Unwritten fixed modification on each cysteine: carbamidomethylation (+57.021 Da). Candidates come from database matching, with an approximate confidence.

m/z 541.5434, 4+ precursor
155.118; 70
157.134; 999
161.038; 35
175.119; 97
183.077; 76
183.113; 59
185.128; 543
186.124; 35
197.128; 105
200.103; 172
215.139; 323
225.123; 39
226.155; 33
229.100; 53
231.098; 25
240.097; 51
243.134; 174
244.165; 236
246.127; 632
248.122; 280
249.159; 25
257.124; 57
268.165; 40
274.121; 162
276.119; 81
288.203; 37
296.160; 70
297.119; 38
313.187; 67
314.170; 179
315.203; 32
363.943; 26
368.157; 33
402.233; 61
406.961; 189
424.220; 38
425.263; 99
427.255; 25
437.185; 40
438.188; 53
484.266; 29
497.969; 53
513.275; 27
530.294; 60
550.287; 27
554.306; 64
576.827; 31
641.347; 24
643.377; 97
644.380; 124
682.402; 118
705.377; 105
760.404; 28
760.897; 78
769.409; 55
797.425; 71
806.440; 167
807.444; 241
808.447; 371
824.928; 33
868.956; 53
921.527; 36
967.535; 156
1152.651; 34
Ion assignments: 157.13: a2 | 175.12: y1 | 185.13: b2 | 257.12: internal-QGA | 288.20: y2 | 296.16: b3-H2O | 313.19: internal-LAQ | 314.17: b3 | 425.26: y3 | 427.26: b4 | 484.27: y8^2+ | 513.28: y14^3+ | 554.31: y4 | 576.83: y10^2+ | 641.35: y11^2+ | 682.40: y5 | 705.38: y13^2+ | 760.40: y14-H2O^2+ | 760.90: y14-NH3^2+ | 769.41: y14^2+ | 797.43: y6 | 824.93: y15-NH3^2+ | 868.96: y16^2+ | 967.54: y8 | 1152.65: y10
Shortlist:
1) ALELAQQGAEGKGLDKEHLR (99%)
Mods: none
Theoretical neutral mass: 2162.1444 Da
Share of listed intensity explained: 41%
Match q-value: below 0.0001
Protein match: Ribosomal protein L22p/L17e (LtaPh_2208300, A0A640KFR6)
Position in protein: 179-198
Precursor neutral mass: 2162.144 Da
Order not fixed by the main ion series: A1-L2, A5-Q6, G8-A9, G11-K12, G13-L14
Likely co-fragmented peptide: CLYLQSAPK, charge 2, m/z 540.28; its peaks: 244.17: y2 | 274.12: b2 | 315.20: y3 | 402.23: y4 | 437.19: b3 | 530.29: y5 | 643.38: y6 | 806.44: y7

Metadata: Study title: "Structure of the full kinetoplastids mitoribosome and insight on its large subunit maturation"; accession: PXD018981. The study's record names Leishmania tarentolae and Trypanosoma cruzi cruzi. The digesting enzyme was trypsin. MS instrument: Q Exactive | fragmentation: HCD.